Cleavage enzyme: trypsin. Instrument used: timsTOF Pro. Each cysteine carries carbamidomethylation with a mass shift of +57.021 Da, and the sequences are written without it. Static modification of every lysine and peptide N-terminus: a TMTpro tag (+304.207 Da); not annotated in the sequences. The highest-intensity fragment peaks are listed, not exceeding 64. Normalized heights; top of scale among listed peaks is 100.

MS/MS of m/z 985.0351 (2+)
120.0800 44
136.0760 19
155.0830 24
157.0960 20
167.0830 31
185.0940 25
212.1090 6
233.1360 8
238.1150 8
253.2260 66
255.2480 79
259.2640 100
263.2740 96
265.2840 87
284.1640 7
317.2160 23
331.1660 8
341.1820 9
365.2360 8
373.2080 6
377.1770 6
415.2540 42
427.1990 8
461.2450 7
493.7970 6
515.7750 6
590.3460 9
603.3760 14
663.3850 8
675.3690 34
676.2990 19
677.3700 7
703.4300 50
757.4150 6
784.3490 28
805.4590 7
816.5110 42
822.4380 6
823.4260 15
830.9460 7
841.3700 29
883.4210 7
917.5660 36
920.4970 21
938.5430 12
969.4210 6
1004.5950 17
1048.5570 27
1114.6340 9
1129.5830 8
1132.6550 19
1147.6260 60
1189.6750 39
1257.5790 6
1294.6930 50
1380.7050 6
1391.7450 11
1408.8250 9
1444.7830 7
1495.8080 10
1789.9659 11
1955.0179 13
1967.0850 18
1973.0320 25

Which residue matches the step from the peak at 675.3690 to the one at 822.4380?
The peaks are 147.0690 apart, matching phenylalanine (F) with residue mass 147.0684.

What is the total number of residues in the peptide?
A total of 15 residues.

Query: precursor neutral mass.
Computed: 1968.056 Da. Method: (m/z − 1.00728) × 2.

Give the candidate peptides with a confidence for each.
  GQLTTDQVFPYPSVL - very high, 99%

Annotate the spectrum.
120.0800 F immonium, 136.0760 Y immonium, 415.2540 y4, 603.3760 b3, 675.3690 y6, 822.4380 y7, 920.4970 b6, 1048.5570 b7, 1147.6260 b8, 1294.6930 b9, 1391.7450 b10